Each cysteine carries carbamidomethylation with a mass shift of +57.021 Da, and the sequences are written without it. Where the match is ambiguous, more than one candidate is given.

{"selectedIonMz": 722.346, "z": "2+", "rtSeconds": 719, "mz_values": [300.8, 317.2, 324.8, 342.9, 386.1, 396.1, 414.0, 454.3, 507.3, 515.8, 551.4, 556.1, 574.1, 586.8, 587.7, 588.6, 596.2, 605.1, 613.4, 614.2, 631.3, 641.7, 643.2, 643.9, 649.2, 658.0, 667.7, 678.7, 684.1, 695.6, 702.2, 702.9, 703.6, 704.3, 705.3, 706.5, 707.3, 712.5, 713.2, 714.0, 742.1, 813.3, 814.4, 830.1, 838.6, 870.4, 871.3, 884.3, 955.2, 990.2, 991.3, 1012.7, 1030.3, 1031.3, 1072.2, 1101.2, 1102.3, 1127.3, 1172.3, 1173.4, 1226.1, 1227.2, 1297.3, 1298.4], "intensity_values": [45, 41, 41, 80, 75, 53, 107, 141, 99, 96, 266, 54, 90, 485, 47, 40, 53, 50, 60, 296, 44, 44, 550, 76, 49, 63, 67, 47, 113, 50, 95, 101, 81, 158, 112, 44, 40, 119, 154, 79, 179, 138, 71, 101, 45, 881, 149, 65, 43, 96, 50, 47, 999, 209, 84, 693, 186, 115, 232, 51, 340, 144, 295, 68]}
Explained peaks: [(317.2, "y3"), (454.3, "y4"), (614.2, "y5"), (742.1, "y6"), (813.3, "y7"), (870.4, "y8"), (1030.3, "y9"), (515.8, "y9²⁺"), (1101.2, "y10"), (551.4, "y10²⁺"), (1172.3, "y11"), (586.8, "y11²⁺"), (643.2, "y12²⁺"), (678.7, "y13²⁺"), (342.9, "b4"), (414.0, "b5"), (574.1, "b6"), (631.3, "b7"), (702.2, "b8"), (830.1, "b9"), (990.2, "b10"), (1127.3, "b11"), (1226.1, "b12"), (1297.3, "b13"), (596.2, "y5-H2O"), (324.8, "b4-H2O"), (396.1, "b5-H2O"), (556.1, "b6-H2O"), (684.1, "b8-H2O"), (386.1, "a5"), (713.2, "p-H2O²⁺"), (814.4, "y7+i"), (871.3, "y8+i"), (991.3, "b10+i"), (1031.3, "y9+i"), (1102.3, "y10+i"), (1173.4, "y11+i"), (1227.2, "b12+i"), (1298.4, "b13+i")]
Suggested sequence: SALAACGAQCHVAK
ID confidence: 0.99
Explained intensity: 82% | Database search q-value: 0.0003 | Measured neutral mass: 1442.677 Da

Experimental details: Sample origin: Akkermansia muciniphila ATCC BAA-835. The study asks whether Akkermansia muciniphila can grow on human milk and degrade human milk oligosaccharides using its mucin-degrading enzymes. Label-free proteomics compared cells grown in basal medium with purified mucin (15 h) against cells grown with 10% human milk (48 h), with 4 biological replicates each and each gel lane cut into three slices. Sample conditions: strain: Muc T (ATCC BAA-835); material: cells; genotype: wild type; medium: basal medium with 0.5% purified mucin; time: 15 h. Cleavage enzyme: trypsin. Measured on LTQ Orbitrap (CID). Fragment tolerance: 0.5 m/z.